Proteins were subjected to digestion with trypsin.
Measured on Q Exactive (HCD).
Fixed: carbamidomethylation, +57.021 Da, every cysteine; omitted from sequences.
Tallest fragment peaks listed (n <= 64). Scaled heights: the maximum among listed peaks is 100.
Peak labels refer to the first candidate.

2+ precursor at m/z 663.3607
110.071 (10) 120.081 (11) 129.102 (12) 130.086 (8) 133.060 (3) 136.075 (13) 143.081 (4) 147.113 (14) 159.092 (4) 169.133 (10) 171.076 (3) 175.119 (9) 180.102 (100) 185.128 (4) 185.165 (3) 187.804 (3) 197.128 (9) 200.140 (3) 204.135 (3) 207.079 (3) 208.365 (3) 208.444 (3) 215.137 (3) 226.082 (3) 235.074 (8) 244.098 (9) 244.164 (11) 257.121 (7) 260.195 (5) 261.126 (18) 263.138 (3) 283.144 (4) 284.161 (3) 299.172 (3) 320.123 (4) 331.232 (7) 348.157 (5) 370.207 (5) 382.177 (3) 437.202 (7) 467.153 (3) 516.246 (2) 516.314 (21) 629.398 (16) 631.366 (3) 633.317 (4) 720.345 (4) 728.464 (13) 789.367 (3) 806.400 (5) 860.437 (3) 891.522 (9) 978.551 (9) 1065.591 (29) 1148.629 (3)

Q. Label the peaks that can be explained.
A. {"y1 +K": 147.113, "y2 +I": 260.195, "y3 +A": 331.232, "y5 +GQ": 516.314, "y6 +I": 629.398, "y7 +V": 728.464, "y8 +Y": 891.522, "y9 +S": 978.551, "y10 +S": 1065.591, "b2 +IM(+15.99)": 261.126, "b3 +S": 348.157, "y1-H2O": 129.102, "y1-NH3": 130.086, "y11-CH4SO": 1148.629, "b2-CH4SO": 197.128, "b3-CH4SO": 284.161, "GQA internal": 257.121, "IGQ internal": 299.172, "IGQA internal": 370.207, "SSYV internal": 437.202, "Imm-Y": 136.075}

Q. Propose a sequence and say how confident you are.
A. IM(+15.99)SSYVIGQAIK
Certainty: 0.99

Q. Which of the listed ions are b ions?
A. b2 and b3.

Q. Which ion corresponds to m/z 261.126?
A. Ion: b2. m/z: 261.126. Corresponds to the first 2 residues (IM), charge 1+.

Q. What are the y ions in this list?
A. y1, y2, y3, y5, y6, y7, y8, y9 and y10.

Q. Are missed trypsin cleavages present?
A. No, none.